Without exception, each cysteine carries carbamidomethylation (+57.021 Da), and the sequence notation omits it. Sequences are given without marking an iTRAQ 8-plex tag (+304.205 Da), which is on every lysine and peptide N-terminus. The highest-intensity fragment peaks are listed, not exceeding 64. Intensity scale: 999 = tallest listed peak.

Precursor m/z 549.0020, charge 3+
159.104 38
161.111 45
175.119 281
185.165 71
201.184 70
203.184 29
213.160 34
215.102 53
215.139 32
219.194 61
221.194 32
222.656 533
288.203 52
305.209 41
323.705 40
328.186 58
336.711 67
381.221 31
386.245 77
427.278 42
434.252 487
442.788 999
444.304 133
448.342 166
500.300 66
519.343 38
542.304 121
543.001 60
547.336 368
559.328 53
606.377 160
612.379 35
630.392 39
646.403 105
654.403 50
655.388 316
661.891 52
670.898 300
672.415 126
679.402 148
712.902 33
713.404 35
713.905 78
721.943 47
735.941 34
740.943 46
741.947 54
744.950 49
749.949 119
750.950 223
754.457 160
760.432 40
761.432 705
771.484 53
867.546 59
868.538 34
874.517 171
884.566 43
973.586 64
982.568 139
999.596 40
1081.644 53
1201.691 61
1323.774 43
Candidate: EIVDLVLDRIR
Confidence in the match: high
PTMs: only the fixed ones; Chemical formula: C66[13C]7H129N20[15N]O21; Calculated mass: 1643.9877 Da; Precursor mass error: -2.1 ppm; Cleavages seen: 10 of 10; Precursor neutral mass: 1643.984 Da; Residues whose order the peaks leave open: none
Labelled peaks: 175.12 y1; 185.17 int. IV-28; 213.16 int. IV; 215.10 int. VD; 222.66 y3(2+); 288.20 y2; 328.19 int. IVD; 336.71 y5(2+); 386.25 y6(2+); 427.28 y3-17; 434.25 b1; 442.79 y7(2+); 444.30 y3; 500.30 y8(2+); 519.34 a2; 542.30 y4-17; 543.00 precursor-18(3+); 547.34 b2; 559.33 y4; 606.38 y10(2+); 646.40 b3; 654.40 y5-18; 655.39 y5-17; 672.42 y5; 679.40 b9(2+); 735.94 b10(2+); 754.46 y6-17; 761.43 b4; 771.48 y6; 867.55 y7-17; 874.52 b5; 884.57 y7; 973.59 b6; 982.57 y8-17; 999.60 y8; 1081.64 y9-17; 1201.69 b8

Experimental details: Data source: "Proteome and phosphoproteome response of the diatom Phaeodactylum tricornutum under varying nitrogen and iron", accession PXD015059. The sample was prepared from Phaeodactylum tricornutum. The diatom Phaeodactylum tricornutum was grown under varying iron levels over a diel cycle, or under short-term nitrogen changes with different nitrogen sources. The proteome and phosphoproteome were profiled with iTRAQ labelling to find phosphorylation changes tied to nutrient status. Experimental condition: material: cells. Peptides were generated by digestion with trypsin. Source instrument: LTQ Orbitrap Velos.